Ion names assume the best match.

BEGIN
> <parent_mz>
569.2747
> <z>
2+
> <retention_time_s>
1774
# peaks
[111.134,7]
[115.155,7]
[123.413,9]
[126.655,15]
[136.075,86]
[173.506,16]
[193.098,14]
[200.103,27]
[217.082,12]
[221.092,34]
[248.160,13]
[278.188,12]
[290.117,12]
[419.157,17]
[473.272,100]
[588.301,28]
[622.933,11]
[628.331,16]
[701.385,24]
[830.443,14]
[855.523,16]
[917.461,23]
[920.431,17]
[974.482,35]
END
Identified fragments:
248.16 y_2 +TK
473.27 y_4 +PQ
588.30 y_5 +D
701.39 y_6 +I
917.46 y_8 +SE
974.48 y_9 +G
221.09 b_2 +YG
290.12 b_3-H2O
419.16 b_4-H2O
193.10 a_2
217.08 int SE
136.08 Y immonium
Ranked matches:
  YGSEIDPQTK | 0.99
Modified residues: none; Chemical formula: C49H76N12O19; Monoisotopic mass: 1136.5350 Da; Error: -0.1 ppm; Source protein: ANK (MEDL_67026, A0A8S3VL63); Location: 713-722; Taxon: Mytilus edulis; Precursor neutral mass: 1136.535 Da; Order not shown by the fragments: S3-E4, P7-Q8, T9-K10

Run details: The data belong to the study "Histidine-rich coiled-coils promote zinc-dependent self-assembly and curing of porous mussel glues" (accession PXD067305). Sampled organism(s): Mytilus edulis. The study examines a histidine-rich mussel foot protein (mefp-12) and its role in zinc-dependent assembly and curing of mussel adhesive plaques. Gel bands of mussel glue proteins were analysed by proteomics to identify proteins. The proteins had been digested by trypsin. The instrument in this experiment was Orbitrap Fusion.